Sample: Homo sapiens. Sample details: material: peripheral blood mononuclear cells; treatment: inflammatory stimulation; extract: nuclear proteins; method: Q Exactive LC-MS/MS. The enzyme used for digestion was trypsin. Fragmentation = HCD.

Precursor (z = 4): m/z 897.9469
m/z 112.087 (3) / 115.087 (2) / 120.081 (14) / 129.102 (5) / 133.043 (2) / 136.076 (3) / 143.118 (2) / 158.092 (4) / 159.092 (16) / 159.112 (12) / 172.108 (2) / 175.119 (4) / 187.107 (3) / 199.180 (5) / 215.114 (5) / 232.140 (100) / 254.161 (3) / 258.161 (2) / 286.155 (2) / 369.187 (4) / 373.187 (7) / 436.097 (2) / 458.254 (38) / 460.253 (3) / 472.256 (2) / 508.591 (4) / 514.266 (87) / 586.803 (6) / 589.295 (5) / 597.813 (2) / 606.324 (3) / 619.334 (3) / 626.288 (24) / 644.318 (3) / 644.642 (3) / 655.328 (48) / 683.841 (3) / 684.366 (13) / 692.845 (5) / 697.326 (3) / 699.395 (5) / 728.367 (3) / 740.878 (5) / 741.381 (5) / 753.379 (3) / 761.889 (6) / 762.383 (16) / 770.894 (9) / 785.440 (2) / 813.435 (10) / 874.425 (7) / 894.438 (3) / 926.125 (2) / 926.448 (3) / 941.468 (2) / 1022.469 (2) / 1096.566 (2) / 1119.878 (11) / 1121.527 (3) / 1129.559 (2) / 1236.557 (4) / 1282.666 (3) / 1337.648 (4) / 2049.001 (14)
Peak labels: y1 +R (175.119) | y2 +G (232.140) | y4 +LD (460.253) | y5 +E (589.295) | y8++ +AVR (458.254) | y11++ +AAD (586.803) | y12++ +D (644.318) | y14++ +PR (770.894) | y14+++ (514.266) | y17+++ +FED (644.642) | y25+++ (926.125) | b2 +SV (187.107) | b3 +W (373.187) | b4 +V (472.256) | b6 +AR (699.395) | b7 +N (813.435) | b11++ (606.324) | b12 +A (1282.666) | b18 (2049.001) | b24++ (1337.648) | b30+++ (1119.878) | y1-NH3 (158.092) | y2-NH3 (215.114) | y6-NH3 (728.367) | y14-H2O++ (761.889) | y14-NH3++ (762.383) | y18-NH3++ (1022.469) | b11-NH3++ (597.813) | b16-NH3++ (894.438) | a2 (159.112) | a7 (785.440) | PR internal (254.161) | VW-CO internal (258.161) | VW internal (286.155) | DPR internal (369.187) | PRDAAD internal (626.288) | imm R-NH3 (112.087) | imm F (120.081) | imm W (159.092)
Rank 1: SVWVARNPPGFAFVEFEDPRDAADAVRELDGR - 99%
PTMs: none | Elemental formula: C160H238N46O49 | Precursor error: +1.1 ppm | Backbone bonds with an ion: 16 of 31 | Source protein: Serine/arginine-rich splicing factor 3 (SRSF3, P84103) | Organism: Homo sapiens | Observed mass: 3587.758 Da | Residues the ladder does not order: S1-V2, A5-R6, P8-F11, F13-E15, F16-D18, P19-R20, A22-D24, A25-R27, L29-D30